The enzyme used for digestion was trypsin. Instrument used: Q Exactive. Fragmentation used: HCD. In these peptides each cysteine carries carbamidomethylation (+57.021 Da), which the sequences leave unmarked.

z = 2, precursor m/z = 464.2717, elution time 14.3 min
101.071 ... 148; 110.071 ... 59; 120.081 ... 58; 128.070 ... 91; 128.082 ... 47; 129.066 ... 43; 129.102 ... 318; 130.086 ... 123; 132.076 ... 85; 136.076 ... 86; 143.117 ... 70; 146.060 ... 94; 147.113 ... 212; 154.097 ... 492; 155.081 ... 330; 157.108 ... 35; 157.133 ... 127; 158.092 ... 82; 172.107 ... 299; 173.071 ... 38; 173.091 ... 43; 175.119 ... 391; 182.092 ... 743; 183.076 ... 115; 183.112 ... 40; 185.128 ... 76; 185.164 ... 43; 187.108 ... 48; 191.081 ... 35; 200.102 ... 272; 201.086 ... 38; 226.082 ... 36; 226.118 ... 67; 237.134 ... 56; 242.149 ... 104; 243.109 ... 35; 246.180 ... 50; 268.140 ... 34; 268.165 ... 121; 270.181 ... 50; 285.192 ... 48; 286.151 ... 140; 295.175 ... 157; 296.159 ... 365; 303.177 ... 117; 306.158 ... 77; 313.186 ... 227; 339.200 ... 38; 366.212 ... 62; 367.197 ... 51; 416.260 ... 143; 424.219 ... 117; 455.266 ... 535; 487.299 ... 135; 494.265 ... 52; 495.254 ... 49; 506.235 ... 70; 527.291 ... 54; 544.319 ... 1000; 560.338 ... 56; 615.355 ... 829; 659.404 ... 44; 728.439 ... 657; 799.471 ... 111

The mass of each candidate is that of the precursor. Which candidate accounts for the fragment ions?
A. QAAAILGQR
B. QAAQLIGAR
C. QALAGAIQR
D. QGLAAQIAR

C
The matched b and y ions number 6 for A, 6 for B, 10 for C and 3 for D.

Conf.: confident
Explained peaks: 101.07: a(1), 129.07: int(AG), 157.11: y(1)-H2O, 157.13: int(AL-CO), 158.09: y(1)-NH3, 172.11: a(2), 175.12: y(1), 182.09: b(2)-H2O, 183.08: b(2)-NH3, 185.13: int(AL), 200.10: b(2), 242.15: int(IQ), 285.19: a(3), 286.15: y(2)-NH3, 295.18: b(3)-H2O, 296.16: b(3)-NH3, 303.18: y(2), 313.19: b(3), 366.21: b(4)-H2O, 367.20: b(4)-NH3, 416.26: y(3), 424.22: b(5)-NH3, 455.27: prec-H2O++, 487.30: y(4), 494.27: b(6)-H2O, 495.25: b(6)-NH3, 527.29: y(5)-NH3, 544.32: y(5), 615.36: y(6), 728.44: y(7), 799.47: y(8)